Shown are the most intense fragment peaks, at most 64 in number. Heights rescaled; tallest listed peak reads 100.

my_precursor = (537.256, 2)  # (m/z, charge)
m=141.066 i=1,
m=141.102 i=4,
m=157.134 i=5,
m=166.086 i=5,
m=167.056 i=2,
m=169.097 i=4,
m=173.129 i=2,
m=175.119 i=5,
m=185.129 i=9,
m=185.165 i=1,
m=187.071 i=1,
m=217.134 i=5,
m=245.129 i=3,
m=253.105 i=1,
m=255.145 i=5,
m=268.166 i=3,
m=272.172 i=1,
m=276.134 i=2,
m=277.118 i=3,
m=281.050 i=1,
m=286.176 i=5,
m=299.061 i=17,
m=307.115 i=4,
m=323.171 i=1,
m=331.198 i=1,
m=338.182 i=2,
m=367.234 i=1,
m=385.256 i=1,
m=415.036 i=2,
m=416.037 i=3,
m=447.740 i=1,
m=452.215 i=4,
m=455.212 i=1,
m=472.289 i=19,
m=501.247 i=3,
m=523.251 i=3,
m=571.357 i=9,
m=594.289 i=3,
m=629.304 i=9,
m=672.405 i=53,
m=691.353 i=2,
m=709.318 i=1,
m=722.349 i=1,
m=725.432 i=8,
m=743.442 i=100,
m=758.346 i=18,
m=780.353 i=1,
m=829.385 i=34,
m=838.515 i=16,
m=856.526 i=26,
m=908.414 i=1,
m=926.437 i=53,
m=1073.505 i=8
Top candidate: FPAEQYYR (99%)
PTMs: none
Formula: C51H68N12O14
Theoretical neutral mass: 1072.4978 Da
Matched intensity: 29%
Bond coverage: 7 of 7
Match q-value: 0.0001
Protein: Translin (Tsn, Q62348)
Species: Mus musculus
Measured neutral mass: 1072.497 Da
Labelled peaks:
m=141.066 i=1 ?,
m=141.102 i=4 ?,
m=157.134 i=5 ?,
m=166.086 i=5 ?,
m=167.056 i=2 ?,
m=169.097 i=4 ?,
m=173.129 i=2 ?,
m=175.119 i=5 y1,
m=185.129 i=9 ?,
m=185.165 i=1 ?,
m=187.071 i=1 ?,
m=217.134 i=5 a2,
m=245.129 i=3 b2,
m=253.105 i=1 ?,
m=255.145 i=5 ?,
m=268.166 i=3 ?,
m=272.172 i=1 ?,
m=276.134 i=2 ?,
m=277.118 i=3 ?,
m=281.050 i=1 ?,
m=286.176 i=5 ?,
m=299.061 i=17 ?,
m=307.115 i=4 ?,
m=323.171 i=1 ?,
m=331.198 i=1 ?,
m=338.182 i=2 y2,
m=367.234 i=1 ?,
m=385.256 i=1 ?,
m=415.036 i=2 ?,
m=416.037 i=3 ?,
m=447.740 i=1 ?,
m=452.215 i=4 ?,
m=455.212 i=1 y7-NH3²⁺,
m=472.289 i=19 ?,
m=501.247 i=3 y3,
m=523.251 i=3 ?,
m=571.357 i=9 ?,
m=594.289 i=3 ?,
m=629.304 i=9 y4,
m=672.405 i=53 ?,
m=691.353 i=2 ?,
m=709.318 i=1 ?,
m=722.349 i=1 ?,
m=725.432 i=8 ?,
m=743.442 i=100 ?,
m=758.346 i=18 y5,
m=780.353 i=1 ?,
m=829.385 i=34 y6,
m=838.515 i=16 ?,
m=856.526 i=26 ?,
m=908.414 i=1 ?,
m=926.437 i=53 y7,
m=1073.505 i=8 precursor

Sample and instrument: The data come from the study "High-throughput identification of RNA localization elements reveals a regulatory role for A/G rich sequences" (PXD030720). Sample organism: Mus musculus. The sample: material: RNA pull-down eluate from differentiated neuronal cell lysate; extract: desthiobiotinylated RNA affinity purification. Proteins were proteolysed with trypsin. Spectrometer: Q Exactive HF. Fragment peaks have been charge-reduced to 1+ wherever their charge could be determined.